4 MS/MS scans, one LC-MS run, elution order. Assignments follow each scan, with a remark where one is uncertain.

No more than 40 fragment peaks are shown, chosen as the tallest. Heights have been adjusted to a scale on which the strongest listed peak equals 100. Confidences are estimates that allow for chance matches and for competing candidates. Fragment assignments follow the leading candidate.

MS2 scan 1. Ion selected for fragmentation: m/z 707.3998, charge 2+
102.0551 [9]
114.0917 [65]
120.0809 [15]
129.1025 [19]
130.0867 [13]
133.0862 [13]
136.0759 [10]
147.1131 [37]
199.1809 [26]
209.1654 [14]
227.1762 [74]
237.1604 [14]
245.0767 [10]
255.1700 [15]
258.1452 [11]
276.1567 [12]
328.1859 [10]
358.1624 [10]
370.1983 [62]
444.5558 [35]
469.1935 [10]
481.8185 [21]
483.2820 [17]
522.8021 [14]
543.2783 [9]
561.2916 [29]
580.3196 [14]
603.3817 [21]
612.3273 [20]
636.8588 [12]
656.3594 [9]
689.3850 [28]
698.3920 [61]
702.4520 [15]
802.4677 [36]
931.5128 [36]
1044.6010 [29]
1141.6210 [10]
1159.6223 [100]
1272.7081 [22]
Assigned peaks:
  147.1131 y1 +K
  276.1567 y2 +E
  561.2916 y5 +GDI
  689.3850 y6 +K
  802.4677 y7 +L
  931.5128 y8 +E
  1044.6010 y9 +L
  522.8021 y9^2+
  1159.6223 y10 +D
  580.3196 y10^2+
  1272.7081 y11 +L
  636.8588 y11^2+
  255.1700 b2 +[Acetyl]-VL
  370.1983 b3 +D
  483.2820 b4 +L
  612.3273 b5 +E
  129.1025 y1-H2O
  130.0867 y1-NH3
  258.1452 y2-H2O
  543.2783 y5-H2O
  1141.6210 y10-H2O
  237.1604 b2-H2O
  114.0917 a1
  227.1762 a2
  698.3920 precursor-H2O^2+
  358.1624 int DLE
  102.0551 immonium E
Proposed sequence: [Acetyl]-VLDLELKGDIEK
Probability: 99%
Protein: Annexin A1 (ANXA1, P04083)

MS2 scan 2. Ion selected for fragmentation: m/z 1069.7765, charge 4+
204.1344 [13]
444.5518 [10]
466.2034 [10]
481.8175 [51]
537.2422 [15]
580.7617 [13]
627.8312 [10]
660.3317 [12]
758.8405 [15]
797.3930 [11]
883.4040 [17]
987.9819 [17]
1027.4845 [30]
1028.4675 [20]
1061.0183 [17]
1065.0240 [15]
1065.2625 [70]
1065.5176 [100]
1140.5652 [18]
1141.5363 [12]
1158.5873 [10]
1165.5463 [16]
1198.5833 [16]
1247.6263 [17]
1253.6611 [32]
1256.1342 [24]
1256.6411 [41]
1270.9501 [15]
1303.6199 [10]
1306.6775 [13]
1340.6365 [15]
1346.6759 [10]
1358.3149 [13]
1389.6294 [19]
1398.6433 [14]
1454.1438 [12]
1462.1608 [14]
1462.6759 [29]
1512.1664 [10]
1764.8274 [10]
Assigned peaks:
  204.1344 y2 +GK
  660.3317 y7
  797.3930 y8 +H
  1027.4845 y10 +TE
  1140.5652 y11 +I
  1253.6611 y12 +L
  1256.1342 y23^2+
  1306.6775 y24^2+ +T
  466.2034 b5
  537.2422 b6 +A
  883.4040 b9 +FAQ
  580.7617 b11^2+ +YN
  758.8405 b14^2+ +LDQ
  1764.8274 b16 +FT
  1340.6365 b24^2+
  1462.1608 b26^2+ +DQ
  1247.6263 y23-NH3^2+
  1028.4675 b10-H2O
  1389.6294 b25-NH3^2+
  1065.0240 precursor-H2O^4+
  1065.2625 precursor-NH3^4+
  1065.5176 precursor-NH3^4+ iso1
  1256.6411 y23^2+ iso1
Proposed sequence: EGAAHAFAQYNLDQFTPVKIEGYEDQVLITEHGDLGNGK with an M+1 precursor
Probability: 80%
Next best: EGAAHAFAQYNLDQFTPVKIEGYEDQ[Deamidated]VLITEHGDLGNGK, 5%
Protein: F-actin-capping protein subunit alpha-2 (CAPZA2, P47755)

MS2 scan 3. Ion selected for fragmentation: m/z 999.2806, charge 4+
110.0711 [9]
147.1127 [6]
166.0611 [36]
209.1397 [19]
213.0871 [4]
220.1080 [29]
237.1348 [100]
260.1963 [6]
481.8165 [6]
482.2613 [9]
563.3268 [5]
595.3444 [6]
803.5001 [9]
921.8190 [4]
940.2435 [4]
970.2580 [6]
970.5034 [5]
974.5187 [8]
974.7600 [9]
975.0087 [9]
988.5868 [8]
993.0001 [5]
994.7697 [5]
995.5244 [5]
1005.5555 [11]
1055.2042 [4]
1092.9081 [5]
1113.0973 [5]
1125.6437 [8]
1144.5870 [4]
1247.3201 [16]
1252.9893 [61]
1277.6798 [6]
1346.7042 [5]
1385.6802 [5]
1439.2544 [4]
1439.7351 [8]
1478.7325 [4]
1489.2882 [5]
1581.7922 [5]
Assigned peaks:
  147.1127 y1 +K
  260.1963 y2 +L
  803.5001 y7
  988.5868 y9 +GQ
  1125.6437 y10 +H
  563.3268 y10^2+
  1005.5555 y19^2+
  1113.0973 y21^2+ +NT
  1277.6798 y24^2+ +TDI
  1439.2544 y27^2+ +DAH
  1581.7922 y29^2+ +WV
  1144.5870 y32^3+ +GVI
  1252.9893 y35^3+ +PDL
  237.1348 b2 +VH
  1439.7351 b13
  209.1397 a2
  994.7697 precursor-NH3^4+
  213.0871 int PD
  482.2613 int PDLGV
  595.3444 int PDLGVI
  110.0711 immonium H
Proposed sequence: VHPDLGVIWVDAHTDINTPLTTTSGNLHGQPVSFLLK with an M+1 precursor
Probability: 85%
Protein: Arginase-1 (ARG1, P05089)

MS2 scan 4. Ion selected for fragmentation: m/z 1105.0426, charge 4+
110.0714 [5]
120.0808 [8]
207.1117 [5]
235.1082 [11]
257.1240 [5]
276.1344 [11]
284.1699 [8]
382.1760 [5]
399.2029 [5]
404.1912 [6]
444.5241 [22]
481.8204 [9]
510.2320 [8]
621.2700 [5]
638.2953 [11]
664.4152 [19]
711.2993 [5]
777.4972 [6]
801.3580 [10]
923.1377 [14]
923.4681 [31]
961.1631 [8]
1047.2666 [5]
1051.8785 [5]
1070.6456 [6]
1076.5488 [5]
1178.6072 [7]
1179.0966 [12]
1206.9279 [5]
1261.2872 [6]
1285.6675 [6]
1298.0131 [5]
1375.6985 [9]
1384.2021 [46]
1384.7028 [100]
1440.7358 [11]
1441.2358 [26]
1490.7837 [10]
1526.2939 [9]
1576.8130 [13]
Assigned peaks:
  284.1699 y2 +HK
  664.4152 y6
  777.4972 y7 +L
  1070.6456 y10 +GHV
  1076.5488 y19^2+
  1178.6072 y21^2+ +FG
  1384.2021 y25^2+
  923.1377 y25^3+
  1440.7358 y26^2+ +I
  235.1082 b2 +AY
  382.1760 b3 +F
  510.2320 b4 +Q
  638.2953 b5 +Q
  801.3580 b6 +Y
  1375.6985 y25-NH3^2+
  621.2700 b5-NH3
  207.1117 a2
  404.1912 int FQQ
  110.0714 immonium H
  120.0808 immonium F
  923.4681 y25^3+ iso1
  1384.7028 y25^2+ iso1
  1441.2358 y26^2+ iso1
Proposed sequence: AYFQQYGC[Carbamidomethyl]TFTAVIPTNVFGPHDNFNIEDGHVLPGLIHK
Probability: 90%
Protein: GDP-L-fucose synthase (GFUS, Q13630)

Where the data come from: Species sampled: Homo sapiens. Proteolysis: trypsin. Fragmentation by HCD.